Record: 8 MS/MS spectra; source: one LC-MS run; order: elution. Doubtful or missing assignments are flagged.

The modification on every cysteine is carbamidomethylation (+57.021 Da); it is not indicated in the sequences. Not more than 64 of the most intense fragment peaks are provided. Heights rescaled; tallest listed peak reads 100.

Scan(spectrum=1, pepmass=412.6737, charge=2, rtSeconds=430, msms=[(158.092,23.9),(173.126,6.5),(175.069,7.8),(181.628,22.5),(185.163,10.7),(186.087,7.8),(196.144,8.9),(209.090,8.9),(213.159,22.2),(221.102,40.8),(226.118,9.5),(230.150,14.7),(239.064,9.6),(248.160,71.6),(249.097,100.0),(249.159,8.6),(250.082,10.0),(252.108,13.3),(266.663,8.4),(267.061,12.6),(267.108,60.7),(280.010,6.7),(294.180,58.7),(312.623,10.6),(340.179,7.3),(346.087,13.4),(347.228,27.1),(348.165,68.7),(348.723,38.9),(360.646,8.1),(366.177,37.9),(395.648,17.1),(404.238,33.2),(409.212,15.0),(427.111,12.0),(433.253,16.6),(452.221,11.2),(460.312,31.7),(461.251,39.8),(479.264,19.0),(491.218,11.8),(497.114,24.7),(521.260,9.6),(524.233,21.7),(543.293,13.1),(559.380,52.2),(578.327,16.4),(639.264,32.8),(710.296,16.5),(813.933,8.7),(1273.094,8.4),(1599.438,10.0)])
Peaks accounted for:
- 294.180: y2
- 409.212: y3
- 524.233: y4
- 639.264: y5
- 710.296: y6
- 186.087: b2
- 158.092: a2
Possible sequences: {"NADDDFK": "85%"}
Cleavages seen: 5 of 6
Protein match: Protein disulfide-isomerase (PDI1, P17967)
Residues: 195-201

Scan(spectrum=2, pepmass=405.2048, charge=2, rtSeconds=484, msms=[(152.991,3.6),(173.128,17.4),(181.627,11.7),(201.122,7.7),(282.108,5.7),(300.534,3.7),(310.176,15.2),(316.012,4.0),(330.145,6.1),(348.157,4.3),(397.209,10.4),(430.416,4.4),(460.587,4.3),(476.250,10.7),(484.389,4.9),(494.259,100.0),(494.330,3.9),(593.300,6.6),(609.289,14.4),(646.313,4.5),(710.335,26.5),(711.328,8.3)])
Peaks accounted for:
- 310.176: y2
- 397.209: y3
- 494.259: y4
- 609.289: y5
- 710.335: y6
- 201.122: b2
- 476.250: y4-18
- 173.128: a2
- 330.145: int PSY-18
- 348.157: int PSY
Possible sequences: {"VTDPSYK": "99%"}
Cleavages seen: 5 of 6
Protein match: Probable metabolite transport protein YBR241C (YBR241C, P38142)
Residues: 288-294

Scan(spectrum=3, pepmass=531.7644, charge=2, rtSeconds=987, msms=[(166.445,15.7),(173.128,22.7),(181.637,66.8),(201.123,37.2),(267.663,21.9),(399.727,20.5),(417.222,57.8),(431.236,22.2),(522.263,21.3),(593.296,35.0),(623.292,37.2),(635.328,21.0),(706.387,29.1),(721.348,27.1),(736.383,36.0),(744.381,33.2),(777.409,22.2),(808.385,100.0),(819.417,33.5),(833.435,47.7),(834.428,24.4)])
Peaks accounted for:
- 522.263: y4
- 593.296: y5
- 706.387: y6
- 777.409: y7
- 834.428: y8
Possible sequences: {"NNGALALM[Oxidation]DK": "99%"}
Cleavages seen: 5 of 9
Protein match: Lysophospholipase NTE1 (NTE1, Q04958)
Residues: 1299-1308

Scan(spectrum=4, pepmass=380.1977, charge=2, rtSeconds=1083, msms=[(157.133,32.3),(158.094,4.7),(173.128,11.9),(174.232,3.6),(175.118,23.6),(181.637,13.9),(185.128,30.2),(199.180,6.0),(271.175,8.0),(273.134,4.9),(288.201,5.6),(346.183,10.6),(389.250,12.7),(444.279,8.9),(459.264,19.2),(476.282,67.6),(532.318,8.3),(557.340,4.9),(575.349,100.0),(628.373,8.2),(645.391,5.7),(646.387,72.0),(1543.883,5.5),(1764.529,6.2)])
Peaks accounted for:
- 175.118: y1
- 288.201: y2
- 459.264: y5
- 158.094: y1-17
- 271.175: y2-17
- 273.134: a2
Possible sequences: {"HYGGGLR": "65%"}

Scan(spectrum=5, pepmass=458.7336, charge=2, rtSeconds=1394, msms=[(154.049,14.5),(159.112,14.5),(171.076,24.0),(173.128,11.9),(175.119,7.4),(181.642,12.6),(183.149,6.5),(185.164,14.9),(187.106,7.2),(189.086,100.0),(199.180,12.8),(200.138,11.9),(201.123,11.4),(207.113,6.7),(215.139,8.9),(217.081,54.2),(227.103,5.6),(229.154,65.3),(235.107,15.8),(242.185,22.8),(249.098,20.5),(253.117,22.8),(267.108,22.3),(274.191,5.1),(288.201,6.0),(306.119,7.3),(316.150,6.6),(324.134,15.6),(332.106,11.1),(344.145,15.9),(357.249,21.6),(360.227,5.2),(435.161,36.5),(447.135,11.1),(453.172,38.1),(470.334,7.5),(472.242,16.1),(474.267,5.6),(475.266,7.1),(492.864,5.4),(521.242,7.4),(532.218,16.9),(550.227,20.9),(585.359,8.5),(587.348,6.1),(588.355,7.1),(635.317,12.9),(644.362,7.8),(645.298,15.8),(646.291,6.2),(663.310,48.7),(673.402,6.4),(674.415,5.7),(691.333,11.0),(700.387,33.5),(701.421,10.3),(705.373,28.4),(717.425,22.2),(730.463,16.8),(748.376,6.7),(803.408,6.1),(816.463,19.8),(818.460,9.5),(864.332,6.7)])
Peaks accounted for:
- 229.154: y2
- 357.249: y3
- 470.334: y4
- 585.359: y5
- 700.387: y6
- 217.081: b2
- 332.106: b3
- 447.135: b4
- 189.086: a2
- 344.145: int DDL
- 472.242: int DDLK
Possible sequences: {"SEDDLKPL": "98%"}
Cleavages seen: 5 of 7
Protein match: Phosphatidylinositol transfer protein PDR16 (PDR16, P53860)
Residues: 70-77

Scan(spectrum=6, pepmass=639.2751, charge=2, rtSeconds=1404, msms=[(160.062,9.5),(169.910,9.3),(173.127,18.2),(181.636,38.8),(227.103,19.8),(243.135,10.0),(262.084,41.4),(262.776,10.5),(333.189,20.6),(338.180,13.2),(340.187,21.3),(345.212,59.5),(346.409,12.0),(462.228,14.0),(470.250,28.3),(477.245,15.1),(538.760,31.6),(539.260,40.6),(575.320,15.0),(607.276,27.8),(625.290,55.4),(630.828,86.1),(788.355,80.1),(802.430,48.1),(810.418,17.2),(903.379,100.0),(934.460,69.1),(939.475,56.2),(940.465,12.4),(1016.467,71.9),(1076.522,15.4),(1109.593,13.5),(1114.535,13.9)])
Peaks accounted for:
- 333.189: y3
- 462.228: y4
- 625.290: y5
- 788.355: y6
- 903.379: y7
- 1016.467: y8
- 262.084: b3
- 607.276: y5-18
Possible sequences: {"GGM[Oxidation]LDYYEGTR": "99%"}
Cleavages seen: 6 of 10
Protein match: Mannan endo-1,6-alpha-mannosidase DFG5 (DFG5, Q05031)
Residues: 46-56

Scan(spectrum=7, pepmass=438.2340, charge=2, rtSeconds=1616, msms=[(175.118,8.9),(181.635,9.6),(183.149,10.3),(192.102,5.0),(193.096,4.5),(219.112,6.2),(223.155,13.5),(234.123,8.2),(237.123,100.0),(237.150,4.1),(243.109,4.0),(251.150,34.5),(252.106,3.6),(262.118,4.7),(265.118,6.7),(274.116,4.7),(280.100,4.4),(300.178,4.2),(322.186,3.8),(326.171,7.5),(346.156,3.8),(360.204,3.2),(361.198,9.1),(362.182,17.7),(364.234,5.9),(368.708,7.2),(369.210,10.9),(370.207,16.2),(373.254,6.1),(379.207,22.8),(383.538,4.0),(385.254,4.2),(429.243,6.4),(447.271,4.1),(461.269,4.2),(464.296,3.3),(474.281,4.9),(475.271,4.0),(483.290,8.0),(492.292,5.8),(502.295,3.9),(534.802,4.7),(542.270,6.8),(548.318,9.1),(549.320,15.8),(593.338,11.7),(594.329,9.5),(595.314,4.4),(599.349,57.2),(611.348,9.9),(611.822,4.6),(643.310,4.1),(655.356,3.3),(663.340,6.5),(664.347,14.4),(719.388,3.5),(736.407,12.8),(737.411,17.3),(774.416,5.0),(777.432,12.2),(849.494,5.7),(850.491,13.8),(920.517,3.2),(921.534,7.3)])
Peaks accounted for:
- 370.207: y3
- 483.290: y4
- 611.348: y5
- 774.416: y6
- 265.118: b2
- 593.338: y5-18
- 237.123: a2
- 364.234: int LHI
- 379.207: int QLH
- 492.292: int QLHI
- 542.270: int YQLH
Possible sequences: {"TYQLHIT": "90%"}
Cleavages seen: 4 of 6
Protein match: Uncharacterized vacuolar membrane protein YNL115C (YNL115C, P53925)
Residues: 321-327

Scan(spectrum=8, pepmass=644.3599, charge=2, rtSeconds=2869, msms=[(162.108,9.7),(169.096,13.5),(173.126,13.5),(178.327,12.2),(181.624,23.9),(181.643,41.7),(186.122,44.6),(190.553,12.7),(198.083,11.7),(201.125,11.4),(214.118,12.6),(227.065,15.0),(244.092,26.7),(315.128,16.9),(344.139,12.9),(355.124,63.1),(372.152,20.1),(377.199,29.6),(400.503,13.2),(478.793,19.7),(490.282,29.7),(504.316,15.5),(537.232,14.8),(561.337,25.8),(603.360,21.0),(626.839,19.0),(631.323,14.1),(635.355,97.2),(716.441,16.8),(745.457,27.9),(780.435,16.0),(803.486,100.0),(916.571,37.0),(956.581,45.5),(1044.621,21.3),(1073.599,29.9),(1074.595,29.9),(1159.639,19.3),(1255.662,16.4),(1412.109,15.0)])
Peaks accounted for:
- 377.199: y3
- 490.282: y4
- 603.360: y5
- 716.441: y6
- 803.486: y7
- 916.571: y8
- 1044.621: y9
- 1159.639: y10
- 244.092: b2
- 372.152: b3
- 227.065: b2-17
- 355.124: b3-17
- 780.435: b7-18
- 635.355: precursor-18(2+)
Possible sequences: {"QDQLSLLLTEK": "99%"}
Cleavages seen: 8 of 10
Protein match: MAP-homologous protein 1 (MHP1, P43638)
Residues: 1064-1074

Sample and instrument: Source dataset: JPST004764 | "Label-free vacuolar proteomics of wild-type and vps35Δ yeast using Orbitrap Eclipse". The sample was sourced from Saccharomyces cerevisiae. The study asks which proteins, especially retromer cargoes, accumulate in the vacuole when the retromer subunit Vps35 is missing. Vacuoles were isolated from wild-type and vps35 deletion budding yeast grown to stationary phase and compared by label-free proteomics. Cleaved with trypsin. MS2 spectra: HCD, acquired on Orbitrap Eclipse.